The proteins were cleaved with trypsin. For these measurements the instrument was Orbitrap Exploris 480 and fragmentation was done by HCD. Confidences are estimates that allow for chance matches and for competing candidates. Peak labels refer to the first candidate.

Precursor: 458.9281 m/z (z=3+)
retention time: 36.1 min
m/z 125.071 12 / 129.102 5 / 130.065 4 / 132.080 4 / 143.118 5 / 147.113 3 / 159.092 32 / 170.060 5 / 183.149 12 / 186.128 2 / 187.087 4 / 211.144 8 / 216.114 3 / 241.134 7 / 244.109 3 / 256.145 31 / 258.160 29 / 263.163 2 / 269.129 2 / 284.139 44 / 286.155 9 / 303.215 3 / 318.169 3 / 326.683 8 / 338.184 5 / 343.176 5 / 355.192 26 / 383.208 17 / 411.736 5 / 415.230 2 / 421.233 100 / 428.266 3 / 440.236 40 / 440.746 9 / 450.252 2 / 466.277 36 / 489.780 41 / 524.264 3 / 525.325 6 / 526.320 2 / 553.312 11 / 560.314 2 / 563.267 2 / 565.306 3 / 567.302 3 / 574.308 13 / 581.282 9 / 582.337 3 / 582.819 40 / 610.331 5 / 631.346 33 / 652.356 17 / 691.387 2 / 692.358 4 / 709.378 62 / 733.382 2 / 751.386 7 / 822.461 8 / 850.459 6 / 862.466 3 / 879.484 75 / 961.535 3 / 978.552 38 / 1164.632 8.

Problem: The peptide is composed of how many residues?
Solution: It contains 11 residues.

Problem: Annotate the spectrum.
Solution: y1-H2O at 129.102; y1 at 147.113; imm. W at 159.092; a2 at 183.149; b2 at 211.144; internal GW-CO at 216.114; internal GW at 244.109; internal PW-CO at 256.145; internal WV-CO at 258.160; internal PW at 284.139; internal WV at 286.155; y2 at 303.215; y4-NH3^2 at 318.169; y4^2 at 326.683; internal WVG at 343.176; y5^2 at 355.192; internal PWV at 383.208; y6^2 at 411.736; y10^3 at 421.233; y3 at 466.277; y8^2 at 489.780; b5 at 553.312; y9-NH3^2 at 574.308; y9^2 at 582.819; internal PWVGIG at 610.331; y10^2 at 631.346; y4 at 652.356; y5-NH3 at 692.358; y5 at 709.378; y6 at 822.461; y7 at 879.484; y8 at 978.552; y9 at 1164.632

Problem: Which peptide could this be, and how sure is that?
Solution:
1) LPWVGIGWYRK - 0.99